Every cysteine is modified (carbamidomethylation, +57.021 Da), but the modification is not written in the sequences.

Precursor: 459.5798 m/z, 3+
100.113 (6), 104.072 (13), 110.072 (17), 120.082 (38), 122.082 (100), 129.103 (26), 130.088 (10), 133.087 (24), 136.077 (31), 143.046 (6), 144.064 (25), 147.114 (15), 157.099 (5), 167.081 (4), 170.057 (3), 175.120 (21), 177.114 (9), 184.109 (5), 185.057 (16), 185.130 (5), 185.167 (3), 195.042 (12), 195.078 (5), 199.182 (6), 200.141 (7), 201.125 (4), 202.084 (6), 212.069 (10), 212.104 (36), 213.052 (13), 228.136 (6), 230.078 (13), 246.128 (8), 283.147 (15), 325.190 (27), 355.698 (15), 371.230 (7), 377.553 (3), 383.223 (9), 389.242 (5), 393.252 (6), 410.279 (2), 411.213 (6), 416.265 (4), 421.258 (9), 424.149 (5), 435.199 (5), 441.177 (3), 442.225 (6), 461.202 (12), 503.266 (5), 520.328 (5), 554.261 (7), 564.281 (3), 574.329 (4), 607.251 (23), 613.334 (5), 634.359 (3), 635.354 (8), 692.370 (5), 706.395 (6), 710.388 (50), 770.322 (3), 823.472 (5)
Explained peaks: 710.388 is y6, 325.190 is internal PNL, 129.103 is y1-H2O, 110.072 is imm H, 355.698 is y6²⁺, 147.114 is y1, 213.052 is b2-NH3, 230.078 is b2, 130.088 is y1-NH3, 212.069 is b2-H2O, 383.223 is y10³⁺, 371.230 is y3-H2O, 554.261 is b5, 202.084 is a2, 389.242 is y3, 424.149 is b4-NH3, 823.472 is y7, 613.334 is y5, 574.329 is y10²⁺, 441.177 is b4, 564.281 is internal PSHLE
Best match: DNPNLIPSHLEK
Estimated confidence: 0.99
Molecular formula: C60H97N17O20
Calculated monoisotopic mass: 1375.7096 Da
Cleavages seen: 7 of 11
Precursor neutral mass: 1375.718 Da

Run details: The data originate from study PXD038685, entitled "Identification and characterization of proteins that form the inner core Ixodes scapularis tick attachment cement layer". The study covers Ixodes scapularis and Oryctolagus cuniculus. The sample: extract: urea protein extract, trypsin digest. Protease for the digest: trypsin. Tandem mass spectra were obtained on Q Exactive HF.